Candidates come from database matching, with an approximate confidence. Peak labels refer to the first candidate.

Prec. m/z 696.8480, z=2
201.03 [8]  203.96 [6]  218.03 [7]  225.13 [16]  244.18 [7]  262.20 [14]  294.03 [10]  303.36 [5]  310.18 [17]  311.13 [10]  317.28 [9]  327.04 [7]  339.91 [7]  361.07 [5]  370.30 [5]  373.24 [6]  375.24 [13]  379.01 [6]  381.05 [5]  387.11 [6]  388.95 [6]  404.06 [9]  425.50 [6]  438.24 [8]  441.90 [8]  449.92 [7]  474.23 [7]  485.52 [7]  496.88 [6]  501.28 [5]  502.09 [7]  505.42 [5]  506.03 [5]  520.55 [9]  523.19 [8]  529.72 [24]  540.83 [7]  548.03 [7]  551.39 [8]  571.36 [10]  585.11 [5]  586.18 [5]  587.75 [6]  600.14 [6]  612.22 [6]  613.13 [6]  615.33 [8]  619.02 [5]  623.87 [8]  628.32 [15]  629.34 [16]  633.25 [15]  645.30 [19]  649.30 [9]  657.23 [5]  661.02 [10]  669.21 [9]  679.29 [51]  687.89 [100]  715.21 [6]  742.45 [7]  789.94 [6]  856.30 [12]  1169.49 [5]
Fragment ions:
262.20 y2 +SR
375.24 y3 +L
474.23 y4 +V
571.36 y5 +P
628.32 y6 +G
742.45 y7 +N
244.18 y2-18
633.25 b6-18
687.89 precursor-18^2
Likeliest peptide: TGTNYNNGPVLSR
Estimated confidence: 0.85
Other candidates: TGTNYNNGPVISR (confidence 0.15)
PTMs: none | Elemental formula: C58H93N19O21 | Calculated mass: 1391.6793 Da | Explained intensity: 28% | Protein's organism: Bacillus subtilis

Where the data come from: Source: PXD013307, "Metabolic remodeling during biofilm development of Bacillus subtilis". Organism(s): Bacillus subtilis subsp. subtilis NCIB 3610 = ATCC 6051 = DSM 10. Sample details: strain: NCIB 3610; material: pellicle biofilm cells; time: 28 h. Enzyme used for proteolysis: trypsin. Fragmentation used: HCD. Low-resolution MS/MS; allow 0.5 m/z on fragment masses.